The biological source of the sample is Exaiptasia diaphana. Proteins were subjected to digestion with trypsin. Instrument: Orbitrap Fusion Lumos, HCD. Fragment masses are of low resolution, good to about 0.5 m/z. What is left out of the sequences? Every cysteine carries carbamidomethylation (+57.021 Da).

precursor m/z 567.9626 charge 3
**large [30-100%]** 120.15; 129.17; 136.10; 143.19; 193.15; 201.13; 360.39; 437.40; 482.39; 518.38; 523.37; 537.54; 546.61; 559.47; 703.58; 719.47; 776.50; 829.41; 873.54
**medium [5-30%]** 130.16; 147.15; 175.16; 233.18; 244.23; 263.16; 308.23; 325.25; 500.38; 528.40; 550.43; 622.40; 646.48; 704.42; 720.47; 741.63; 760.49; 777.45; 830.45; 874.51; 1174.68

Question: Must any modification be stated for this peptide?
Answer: Nope.

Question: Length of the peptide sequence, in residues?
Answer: It has 16 residues.

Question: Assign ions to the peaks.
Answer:
147.15,y1
523.37,y4
622.40,y5
719.47,y6
360.39,y6 2+
776.50,y7
873.54,y8
437.40,y8 2+
1174.68,y11
741.63,y14 2+
528.40,b5
829.41,b8
129.17,y1-H2O
193.15,a2
500.38,a5
120.15,immonium F
136.10,immonium Y
720.47,y6 13C
777.45,y7 13C
874.51,y8 13C

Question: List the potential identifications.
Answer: GYVAHPGFPGPVTQFK
Estimated confidence: firm
Not ruled out: none close

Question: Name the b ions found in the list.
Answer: b5 and b8.

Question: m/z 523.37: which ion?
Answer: At m/z 523.37: y4, corresponding to the last 4 residues (TQFK), charge 1+.